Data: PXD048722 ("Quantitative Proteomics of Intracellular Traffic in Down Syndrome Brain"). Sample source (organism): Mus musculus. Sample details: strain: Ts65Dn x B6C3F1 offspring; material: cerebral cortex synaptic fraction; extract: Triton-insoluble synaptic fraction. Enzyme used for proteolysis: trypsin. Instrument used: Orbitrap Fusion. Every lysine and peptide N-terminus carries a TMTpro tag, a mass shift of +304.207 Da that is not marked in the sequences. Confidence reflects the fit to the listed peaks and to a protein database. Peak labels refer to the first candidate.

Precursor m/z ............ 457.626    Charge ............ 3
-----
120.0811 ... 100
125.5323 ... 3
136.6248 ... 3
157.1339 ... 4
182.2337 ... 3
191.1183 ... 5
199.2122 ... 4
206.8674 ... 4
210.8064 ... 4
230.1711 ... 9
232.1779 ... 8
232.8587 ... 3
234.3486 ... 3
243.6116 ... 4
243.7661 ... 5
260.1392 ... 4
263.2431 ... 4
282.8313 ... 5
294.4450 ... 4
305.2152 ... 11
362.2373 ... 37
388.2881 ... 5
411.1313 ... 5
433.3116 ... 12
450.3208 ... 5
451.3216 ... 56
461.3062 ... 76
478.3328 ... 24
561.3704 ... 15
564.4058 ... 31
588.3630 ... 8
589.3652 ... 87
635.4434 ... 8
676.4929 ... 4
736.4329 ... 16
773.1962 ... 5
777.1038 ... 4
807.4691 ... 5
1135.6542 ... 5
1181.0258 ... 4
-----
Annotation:
451.3216  y1+
564.4058  y2+
635.4434  y3+
362.2373  b1+
461.3062  b2+
589.3652  b3+
736.4329  b4+
807.4691  b5+
433.3116  a2+
561.3704  a3+
120.0811  imm F
305.2152  tag ion
Proposed peptide: GVQFALK, near certain
Chemical formula: C52[13C]14H109N11[15N]4O15
Share of listed intensity explained: 75%
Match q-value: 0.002
Protein: Phosphatidylglycerophosphatase and protein-tyrosine phosphatase 1 (Ptpmt1, Q66GT5)
Residues: 114-120
Species: Mus musculus
Observed mass: 1369.856 Da
Stretches of unproven order: none